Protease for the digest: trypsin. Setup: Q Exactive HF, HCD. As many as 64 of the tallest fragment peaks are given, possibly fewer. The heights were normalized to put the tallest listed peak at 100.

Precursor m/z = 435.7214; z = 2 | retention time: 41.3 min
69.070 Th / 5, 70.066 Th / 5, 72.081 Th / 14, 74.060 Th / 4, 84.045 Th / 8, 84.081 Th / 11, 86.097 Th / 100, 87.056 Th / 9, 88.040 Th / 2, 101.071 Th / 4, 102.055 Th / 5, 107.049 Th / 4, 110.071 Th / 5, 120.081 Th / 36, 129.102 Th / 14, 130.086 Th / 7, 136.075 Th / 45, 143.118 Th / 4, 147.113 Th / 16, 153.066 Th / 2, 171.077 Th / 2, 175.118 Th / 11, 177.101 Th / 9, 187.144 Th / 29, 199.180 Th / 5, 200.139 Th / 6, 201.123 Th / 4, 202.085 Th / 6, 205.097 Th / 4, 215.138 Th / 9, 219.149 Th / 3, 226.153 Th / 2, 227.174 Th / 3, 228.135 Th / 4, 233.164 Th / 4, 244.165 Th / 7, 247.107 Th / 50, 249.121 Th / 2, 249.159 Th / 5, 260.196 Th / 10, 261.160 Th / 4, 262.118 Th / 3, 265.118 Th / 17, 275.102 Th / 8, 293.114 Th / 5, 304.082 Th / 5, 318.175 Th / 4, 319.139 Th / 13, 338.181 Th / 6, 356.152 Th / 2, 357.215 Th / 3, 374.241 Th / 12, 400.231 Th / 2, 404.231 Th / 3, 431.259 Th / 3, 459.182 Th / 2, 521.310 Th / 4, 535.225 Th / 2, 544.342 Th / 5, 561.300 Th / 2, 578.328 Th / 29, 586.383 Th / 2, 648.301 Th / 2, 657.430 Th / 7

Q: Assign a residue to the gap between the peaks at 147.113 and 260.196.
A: Subtraction gives 113.083, which matches the residue mass of leucine or isoleucine (L/I) (113.084).

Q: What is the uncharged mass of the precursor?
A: 869.428 Da, where the mass equals 2 times (m/z − 1.00728).

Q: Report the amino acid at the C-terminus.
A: K (lysine).

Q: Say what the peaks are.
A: 147.113 [y1]; 260.196 [y2]; 374.241 [y3]; 521.310 [y4]; 261.160 [y4^2]; 578.328 [y5]; 293.114 [b2]; 129.102 [y1-H2O]; 130.086 [y1-NH3]; 357.215 [y3-NH3]; 561.300 [y5-NH3]; 275.102 [b2-H2O]; 102.055 [a1]; 265.118 [a2]; 177.101 [internal GF-CO]; 200.139 [internal NI-CO]; 205.097 [internal GF]; 228.135 [internal NI]; 262.118 [internal FN]; 319.139 [internal GFN]; 84.045 [imm E-H2O]; 84.081 [imm K-NH3]; 86.097 [imm L/I]; 87.056 [imm N]; 120.081 [imm F]; 136.075 [imm Y]

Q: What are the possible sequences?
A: EYGFNIK
Est. probability: 99%
Another precursor seems to contribute: TLILINGK (2+, m/z 436.28): 215.138 [b2]; 318.175 [y3]; 431.259 [y4]; 544.342 [y5]; 657.430 [y6]